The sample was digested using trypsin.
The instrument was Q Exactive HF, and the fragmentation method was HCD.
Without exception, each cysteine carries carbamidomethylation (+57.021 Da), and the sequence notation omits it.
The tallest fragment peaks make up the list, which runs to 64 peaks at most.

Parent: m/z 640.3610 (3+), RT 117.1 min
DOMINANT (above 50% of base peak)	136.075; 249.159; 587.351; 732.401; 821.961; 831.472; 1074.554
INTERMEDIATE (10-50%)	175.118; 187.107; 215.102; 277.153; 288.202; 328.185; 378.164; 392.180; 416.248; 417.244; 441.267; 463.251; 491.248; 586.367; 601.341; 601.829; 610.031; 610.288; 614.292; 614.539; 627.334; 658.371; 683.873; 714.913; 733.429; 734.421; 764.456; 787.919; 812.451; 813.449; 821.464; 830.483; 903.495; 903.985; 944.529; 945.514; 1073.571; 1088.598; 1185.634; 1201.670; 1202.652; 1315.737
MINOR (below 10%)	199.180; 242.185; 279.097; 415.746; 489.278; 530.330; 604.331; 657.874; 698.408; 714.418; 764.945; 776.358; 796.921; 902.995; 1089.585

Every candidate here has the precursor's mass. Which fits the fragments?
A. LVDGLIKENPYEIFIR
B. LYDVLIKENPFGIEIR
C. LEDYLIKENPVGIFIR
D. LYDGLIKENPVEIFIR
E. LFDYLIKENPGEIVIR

Answer: B
Totals of matched b and y ions: 4 for A, 22 for B, 3 for C, 7 for D and 3 for E.

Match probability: 99%
Ion assignments: [(136.075, "immonium Y"), (175.118, "y1"), (187.107, "int DV-CO"), (215.102, "int DV"), (242.185, "int IK"), (249.159, "a2"), (277.153, "b2"), (279.097, "int YD"), (288.202, "y2"), (328.185, "int DVL"), (378.164, "int YDV"), (392.180, "b3"), (417.244, "y3"), (441.267, "int DVLI"), (463.251, "a4"), (491.248, "b4"), (530.330, "y4"), (587.351, "y5"), (601.829, "y10++"), (604.331, "b5"), (658.371, "y11++"), (714.913, "y12++"), (734.421, "y6"), (764.456, "y13++"), (821.961, "y14++"), (831.472, "y7"), (903.495, "y15++"), (945.514, "y8"), (1074.554, "y9"), (1088.598, "b9"), (1202.652, "y10"), (1315.737, "y11")]